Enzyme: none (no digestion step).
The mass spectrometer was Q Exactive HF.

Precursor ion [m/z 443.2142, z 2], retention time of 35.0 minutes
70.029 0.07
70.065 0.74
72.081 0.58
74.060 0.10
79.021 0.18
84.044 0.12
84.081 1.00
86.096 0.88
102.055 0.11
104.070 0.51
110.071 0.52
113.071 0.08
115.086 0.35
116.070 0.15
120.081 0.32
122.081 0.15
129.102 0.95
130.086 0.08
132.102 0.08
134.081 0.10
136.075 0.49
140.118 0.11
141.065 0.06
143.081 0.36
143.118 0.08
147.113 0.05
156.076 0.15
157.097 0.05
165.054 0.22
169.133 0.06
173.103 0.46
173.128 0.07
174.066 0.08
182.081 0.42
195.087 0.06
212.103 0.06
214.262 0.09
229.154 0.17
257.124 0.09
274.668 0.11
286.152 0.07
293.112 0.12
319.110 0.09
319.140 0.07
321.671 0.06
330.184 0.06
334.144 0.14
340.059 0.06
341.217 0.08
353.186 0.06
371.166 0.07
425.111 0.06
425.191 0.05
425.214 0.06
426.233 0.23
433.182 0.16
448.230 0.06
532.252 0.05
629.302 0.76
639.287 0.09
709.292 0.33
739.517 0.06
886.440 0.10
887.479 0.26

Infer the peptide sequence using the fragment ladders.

The precursor, m/z 443.2142 with charge state 2+, has neutral mass 884.414 Da.

y ladder, read from the C-terminal end, beginning with water plus a proton (19.018):
y1 182.081: +163.063 = Y
y2 319.140: +137.059 = H
y(n) 433.182: +114.042 = possibly N, or G + G
y(n) 532.252: +99.070 = V
y(n) 629.302: +97.050 = P
What remains between the final y ion and the whole peptide (MH+)? 256.12 = possibly Q + Q

The b series goes from the N-terminus, and its starting value is a proton (1.007):
b2 143.081: +142.074 = possibly A + A
b3 257.124: +114.043 = N

From these steps alone: [142.074 Da]NPV[114.042 Da]HY.

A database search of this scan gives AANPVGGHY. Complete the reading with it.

AA weighs 142.074, for the gap of 142.074.
GG weighs 114.043, for the gap of 114.042.
The peptide's calculated mass is 884.414 Da.

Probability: 0.99
Assignments: y6 (629.302) | Imm-P (70.065) | Imm-V (72.081) | Imm-H (110.071) | Imm-Y (136.075) | y1 (182.081) | b2 (143.081) | a2 (115.086) | y4 (433.182) | b3 (257.124) | y2 (319.140) | internal PVGGH (448.230) | y5 (532.252)